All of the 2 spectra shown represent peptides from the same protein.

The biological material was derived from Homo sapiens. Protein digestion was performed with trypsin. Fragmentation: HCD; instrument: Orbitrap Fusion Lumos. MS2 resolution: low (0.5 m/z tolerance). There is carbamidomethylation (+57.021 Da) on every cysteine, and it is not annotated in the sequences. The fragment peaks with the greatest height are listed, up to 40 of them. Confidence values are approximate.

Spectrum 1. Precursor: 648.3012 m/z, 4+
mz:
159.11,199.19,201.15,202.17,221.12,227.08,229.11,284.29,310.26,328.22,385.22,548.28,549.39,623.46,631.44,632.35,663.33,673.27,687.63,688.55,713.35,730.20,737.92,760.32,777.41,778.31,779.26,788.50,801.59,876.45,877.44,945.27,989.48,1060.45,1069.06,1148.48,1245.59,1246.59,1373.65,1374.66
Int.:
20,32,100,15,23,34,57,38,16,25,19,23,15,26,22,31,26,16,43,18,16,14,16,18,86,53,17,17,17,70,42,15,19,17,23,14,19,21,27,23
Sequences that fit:
1. PMPETFWFHDGQQIVNDYTHK | high
Fragment assignments:
W immonium 159.11
a2 201.15
b2 229.11
y2 284.29
y3 385.22
y4 548.28
y10^2 623.46
y5 663.33
b11^2 673.27
y6-NH3 760.32
y6 777.41
y6 iso1 778.31
b13^2 801.59
y7 876.45
y7 iso1 877.44
y8 989.48
y10 1245.59

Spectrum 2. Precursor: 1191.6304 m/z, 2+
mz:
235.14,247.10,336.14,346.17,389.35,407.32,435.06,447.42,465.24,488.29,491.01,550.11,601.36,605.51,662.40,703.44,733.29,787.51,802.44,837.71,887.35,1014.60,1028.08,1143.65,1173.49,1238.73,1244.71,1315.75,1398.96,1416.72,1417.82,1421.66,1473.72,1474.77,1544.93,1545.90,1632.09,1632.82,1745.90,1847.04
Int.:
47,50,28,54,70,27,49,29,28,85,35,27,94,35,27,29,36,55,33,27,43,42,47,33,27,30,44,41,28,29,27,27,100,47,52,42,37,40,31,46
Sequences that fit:
1. YTVTATNSAGTATENLSVIVLEK | high
Fragment assignments:
b2-H2O 247.10
a3 336.14
b3-H2O 346.17
y3 389.35
b4-H2O 447.42
b4 465.24
y4 488.29
y5 601.36
b7-H2O 733.29
y7 787.51
y9 1014.60
y10 1143.65
y11 1244.71
y12 1315.75
y13 1416.72
y13 iso1 1417.82
y14 1473.72
y14 iso1 1474.77
y15 1544.93
y15 iso1 1545.90
y17 1745.90
y18 1847.04

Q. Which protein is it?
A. Titin (TTN, Q8WZ42).